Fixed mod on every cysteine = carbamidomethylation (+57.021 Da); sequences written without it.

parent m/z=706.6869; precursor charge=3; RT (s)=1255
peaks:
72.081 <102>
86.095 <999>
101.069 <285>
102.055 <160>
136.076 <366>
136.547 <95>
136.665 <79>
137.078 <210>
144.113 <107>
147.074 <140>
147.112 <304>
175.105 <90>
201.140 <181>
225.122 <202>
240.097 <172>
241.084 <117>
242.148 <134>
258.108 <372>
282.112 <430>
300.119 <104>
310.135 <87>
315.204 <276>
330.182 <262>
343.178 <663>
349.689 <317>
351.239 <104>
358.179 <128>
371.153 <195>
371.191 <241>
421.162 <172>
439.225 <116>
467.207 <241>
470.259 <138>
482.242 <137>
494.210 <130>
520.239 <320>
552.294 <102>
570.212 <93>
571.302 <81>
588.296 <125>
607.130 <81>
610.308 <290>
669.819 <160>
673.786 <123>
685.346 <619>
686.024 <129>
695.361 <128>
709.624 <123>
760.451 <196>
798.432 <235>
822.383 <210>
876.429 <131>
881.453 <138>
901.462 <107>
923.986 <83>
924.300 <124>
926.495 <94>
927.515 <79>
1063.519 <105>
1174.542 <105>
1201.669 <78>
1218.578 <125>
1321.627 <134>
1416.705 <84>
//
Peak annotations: 147.11 y1; 315.20 y3; 588.30 y6; 685.35 y7; 343.18 y7 2+; 798.43 y8; 926.50 y9; 1218.58 y11; 881.45 y16 2+; 242.15 b2; 470.26 b4; 1063.52 b9; 225.12 b2-NH3; 552.29 b5-NH3; 1174.54 b10-H2O; 1416.71 b12-NH3; 240.10 int(EQ-H2O); 258.11 int(EQ); 300.12 int(PSD); 371.15 int(PSDA); 371.19 int(EQL); 72.08 imm V; 86.10 imm L/I; 101.07 imm Q; 102.06 imm E; 136.08 imm Y
First choice: LQDLVETTYEQLPSDAPAK (99%)
Formula: C93H148N22O34; Calculated mass: 2117.0528 Da; Intensity explained: 53%

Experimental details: Proteins were cut into peptides with trypsin. The fragments were produced by CID.